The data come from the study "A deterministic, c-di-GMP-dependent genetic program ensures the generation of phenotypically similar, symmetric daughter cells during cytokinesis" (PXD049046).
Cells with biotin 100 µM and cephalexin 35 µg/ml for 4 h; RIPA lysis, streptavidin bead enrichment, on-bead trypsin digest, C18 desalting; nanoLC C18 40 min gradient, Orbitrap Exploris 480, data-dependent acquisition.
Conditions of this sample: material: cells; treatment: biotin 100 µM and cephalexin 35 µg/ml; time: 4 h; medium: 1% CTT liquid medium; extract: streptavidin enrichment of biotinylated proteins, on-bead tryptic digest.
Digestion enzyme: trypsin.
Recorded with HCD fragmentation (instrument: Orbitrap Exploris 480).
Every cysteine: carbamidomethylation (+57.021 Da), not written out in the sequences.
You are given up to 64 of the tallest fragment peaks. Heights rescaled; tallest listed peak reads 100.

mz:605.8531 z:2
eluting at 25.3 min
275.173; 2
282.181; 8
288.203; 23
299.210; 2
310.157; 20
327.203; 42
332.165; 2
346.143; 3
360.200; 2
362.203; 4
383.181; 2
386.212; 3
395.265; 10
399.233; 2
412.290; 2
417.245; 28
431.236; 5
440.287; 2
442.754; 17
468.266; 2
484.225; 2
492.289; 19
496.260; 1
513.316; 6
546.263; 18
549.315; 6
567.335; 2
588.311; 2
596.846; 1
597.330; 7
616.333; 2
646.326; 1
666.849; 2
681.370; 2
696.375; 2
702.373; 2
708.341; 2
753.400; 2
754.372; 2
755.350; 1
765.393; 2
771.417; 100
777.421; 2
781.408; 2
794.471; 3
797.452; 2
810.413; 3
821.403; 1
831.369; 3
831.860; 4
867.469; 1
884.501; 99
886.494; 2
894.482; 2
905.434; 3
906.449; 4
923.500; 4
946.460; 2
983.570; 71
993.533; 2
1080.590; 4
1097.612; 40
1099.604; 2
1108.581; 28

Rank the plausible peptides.
INVIK[Biotin]EIR
How sure: strong
Next best: none in contention

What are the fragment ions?
288.203 is y_2; 417.245 is y_3; 771.417 is y_4; 386.212 is y_4²⁺; 884.501 is y_5; 442.754 is y_5²⁺; 983.570 is y_6; 492.289 is y_6²⁺; 1097.612 is y_7; 549.315 is y_7²⁺; 327.203 is b_3; 440.287 is b_4; 923.500 is b_6; 399.233 is y_3-H2O; 753.400 is y_4-H2O; 867.469 is y_5-NH3; 1080.590 is y_7-NH3; 299.210 is a_3; 412.290 is a_4; 596.846 is precursor-H2O²⁺; 468.266 is int(IK[Biotin]); 484.225 is int(K[Biotin]E); 567.335 is int(VIK[Biotin]); 681.370 is int(NVIK[Biotin]); 696.375 is int(VIK[Biotin]E)

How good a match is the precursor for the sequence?
The deviation from the calculated m/z of 605.8525 is +1.1 ppm.